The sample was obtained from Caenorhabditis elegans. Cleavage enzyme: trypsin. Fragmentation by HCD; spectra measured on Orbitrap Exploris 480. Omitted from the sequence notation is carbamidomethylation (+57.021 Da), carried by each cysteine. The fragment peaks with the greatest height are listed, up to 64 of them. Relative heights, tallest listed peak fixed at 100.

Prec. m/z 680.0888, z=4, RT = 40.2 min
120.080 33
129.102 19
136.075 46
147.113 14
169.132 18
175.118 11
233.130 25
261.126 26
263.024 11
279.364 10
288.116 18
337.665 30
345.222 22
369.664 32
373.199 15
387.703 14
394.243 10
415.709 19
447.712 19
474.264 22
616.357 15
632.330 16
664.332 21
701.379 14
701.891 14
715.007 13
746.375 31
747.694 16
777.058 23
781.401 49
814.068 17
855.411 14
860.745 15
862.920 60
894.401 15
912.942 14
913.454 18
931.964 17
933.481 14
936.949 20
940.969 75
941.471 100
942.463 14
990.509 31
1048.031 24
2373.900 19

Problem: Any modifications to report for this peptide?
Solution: Yes. On the peptide: oxidation on M1.

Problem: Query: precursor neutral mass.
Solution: By the relation M = (m/z − 1.00728) × 4, M is 2716.326 Da.

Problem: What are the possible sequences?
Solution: M[Oxidation]LEPHNVGVYCVRPGFVNGTELGR - 0.99

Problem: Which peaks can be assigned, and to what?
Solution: 941.471 is y17++ isotope | 940.969 is y17++ | 862.920 is y15++ | 781.401 is y14++ | 136.075 is imm Y | 120.080 is imm F | 369.664 is b6++ | 746.375 is y7 | 990.509 is y18++ | 261.126 is b2 | 233.130 is a2 | 345.222 is y3 | 474.264 is y4 | 936.949 is b16++ | 447.712 is b8++ | 288.116 is int GTE | 931.964 is y17-H2O++ | 632.330 is y6 | 894.401 is b8 | 701.379 is y13++ | 715.007 is b19+++ | 175.118 is y1

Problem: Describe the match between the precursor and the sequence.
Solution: The m/z should be 680.0876 in theory, so the error is +1.7 ppm.

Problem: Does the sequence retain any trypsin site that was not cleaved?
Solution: It has none.